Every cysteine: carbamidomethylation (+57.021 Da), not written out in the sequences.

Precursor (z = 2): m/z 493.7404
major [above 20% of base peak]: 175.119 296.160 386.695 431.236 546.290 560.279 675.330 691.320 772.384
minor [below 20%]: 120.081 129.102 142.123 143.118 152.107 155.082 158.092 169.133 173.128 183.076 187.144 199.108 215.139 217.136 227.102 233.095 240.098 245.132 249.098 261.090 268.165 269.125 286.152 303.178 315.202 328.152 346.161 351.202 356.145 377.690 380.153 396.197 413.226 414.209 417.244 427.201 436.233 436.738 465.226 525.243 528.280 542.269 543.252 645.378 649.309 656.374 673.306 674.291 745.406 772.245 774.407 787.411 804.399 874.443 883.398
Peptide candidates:
1. (-17.03)-QALMEQQR (0.99)
Modified residues: cyclisation to pyroglutamate on the N-terminus; Formula: C40H67N13O14S; Monoisotopic mass: 985.4651 Da; Mass error: +1.1 ppm; Backbone bonds with an ion: 6 of 7; Precursor neutral mass: 985.466 Da; Stretches of unproven order: Q1-A2
Marked peaks: 155.082 -> a2 | 158.092 -> y1-17 | 175.119 -> y1 | 183.076 -> b2 | 217.136 -> internal LM-28 | 233.095 -> internal ME-28 | 245.132 -> internal LM | 261.090 -> internal ME | 268.165 -> a3 | 286.152 -> y2-17 | 296.160 -> b3 | 303.178 -> y2 | 346.161 -> y5^2+ | 413.226 -> y3-18 | 414.209 -> y3-17 | 427.201 -> b4 | 431.236 -> y3 | 542.269 -> y4-18 | 543.252 -> y4-17 | 560.279 -> y4 | 673.306 -> y5-18 | 674.291 -> y5-17 | 691.320 -> y5 | 804.399 -> y6

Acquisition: Source organism: Homo sapiens. The protease here was trypsin. Fragmentation = HCD.